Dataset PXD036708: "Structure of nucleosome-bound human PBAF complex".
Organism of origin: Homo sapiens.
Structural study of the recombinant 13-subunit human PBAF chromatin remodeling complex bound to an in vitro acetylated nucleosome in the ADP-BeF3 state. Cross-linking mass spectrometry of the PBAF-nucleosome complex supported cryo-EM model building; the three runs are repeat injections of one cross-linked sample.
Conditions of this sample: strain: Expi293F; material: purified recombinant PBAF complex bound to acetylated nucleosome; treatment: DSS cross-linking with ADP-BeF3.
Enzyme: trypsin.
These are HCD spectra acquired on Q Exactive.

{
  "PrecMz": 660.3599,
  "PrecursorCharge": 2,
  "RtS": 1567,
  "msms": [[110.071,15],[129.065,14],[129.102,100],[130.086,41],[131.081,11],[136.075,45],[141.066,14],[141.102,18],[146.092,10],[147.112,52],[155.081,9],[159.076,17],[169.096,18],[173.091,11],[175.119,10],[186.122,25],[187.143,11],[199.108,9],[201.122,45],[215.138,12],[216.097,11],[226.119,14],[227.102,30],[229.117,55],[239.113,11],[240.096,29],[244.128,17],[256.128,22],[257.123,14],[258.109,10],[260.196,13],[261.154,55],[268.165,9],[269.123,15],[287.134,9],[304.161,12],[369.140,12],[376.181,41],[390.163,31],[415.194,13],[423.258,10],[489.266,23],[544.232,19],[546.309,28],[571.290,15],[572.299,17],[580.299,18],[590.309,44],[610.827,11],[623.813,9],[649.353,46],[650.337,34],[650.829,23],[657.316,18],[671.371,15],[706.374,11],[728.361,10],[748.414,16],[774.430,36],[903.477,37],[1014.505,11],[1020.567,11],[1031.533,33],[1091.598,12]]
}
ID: VEASK(+57.02)VPEYIK
Conf.: 75%
Measured neutral mass: 1318.705 Da
What each peak is:
- 129.10: y1-18
- 130.09: y1-17
- 136.08: Imm-Y
- 147.11: y1
- 201.12: a2
- 229.12: b2
- 260.20: y2
- 390.16: internal-PEY
- 423.26: y3
- 546.31: y9(2+)
- 572.30: b5
- 610.83: y10(2+)
- 649.35: y5
- 671.37: b6
- 748.41: y6
- 1020.57: y8
- 1091.60: y9